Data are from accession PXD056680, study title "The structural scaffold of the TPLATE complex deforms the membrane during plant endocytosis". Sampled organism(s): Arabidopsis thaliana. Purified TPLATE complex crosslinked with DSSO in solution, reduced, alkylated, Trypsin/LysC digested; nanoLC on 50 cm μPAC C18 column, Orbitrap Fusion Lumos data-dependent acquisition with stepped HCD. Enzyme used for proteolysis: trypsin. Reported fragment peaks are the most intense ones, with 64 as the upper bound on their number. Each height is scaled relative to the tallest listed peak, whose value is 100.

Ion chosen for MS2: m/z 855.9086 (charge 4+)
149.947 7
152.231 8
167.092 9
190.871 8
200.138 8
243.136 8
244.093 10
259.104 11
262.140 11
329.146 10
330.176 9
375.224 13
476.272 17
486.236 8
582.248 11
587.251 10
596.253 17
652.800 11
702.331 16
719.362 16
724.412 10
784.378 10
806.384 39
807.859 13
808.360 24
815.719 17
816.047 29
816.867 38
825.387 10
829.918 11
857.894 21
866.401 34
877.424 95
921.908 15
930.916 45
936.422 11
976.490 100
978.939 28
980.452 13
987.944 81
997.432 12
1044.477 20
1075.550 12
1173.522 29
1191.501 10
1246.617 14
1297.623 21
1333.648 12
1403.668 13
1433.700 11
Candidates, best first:
* EAAGISHEDSH[Carbamidomethyl]IVNDVENISGNVVASNETLDK	about even, 45%
* EAAGISH[Carbamidomethyl]EDSHIVNDVENISGNVVASNETLDK	less likely, 20%
* E[Carbamidomethyl]AAGISHEDSHIVNDVENISGNVVASNETLDK	less likely, 5%
* EAAGISHE[Carbamidomethyl]DSHIVNDVENISGNVVASNETLDK	less likely, 5%
Fragment matches, taking the likeliest candidate: y2 = 262.14, y3 = 375.22, y4 = 476.27, y6 = 719.36, y7 = 806.38, y8 = 877.42, y9 = 976.49, y10 = 1075.55, y12 = 1246.62, y13 = 1333.65, b4 = 329.15, b10 = 997.43, b11 = 1191.50, b11^2 = 596.25, b12^2 = 652.80, b13 = 1403.67, b13^2 = 702.33, b15^2 = 816.87, b16^2 = 866.40, b17^2 = 930.92, b18^2 = 987.94, b19^2 = 1044.48, b22^2 = 1173.52, b23^3 = 815.72, b11-H2O^2 = 587.25, b15-H2O^2 = 807.86, b15-NH3^2 = 808.36, b16-NH3^2 = 857.89, b17-H2O^2 = 921.91, b18-H2O^2 = 978.94, internal EN = 244.09, internal SGN = 259.10, b23^3 M+1 = 816.05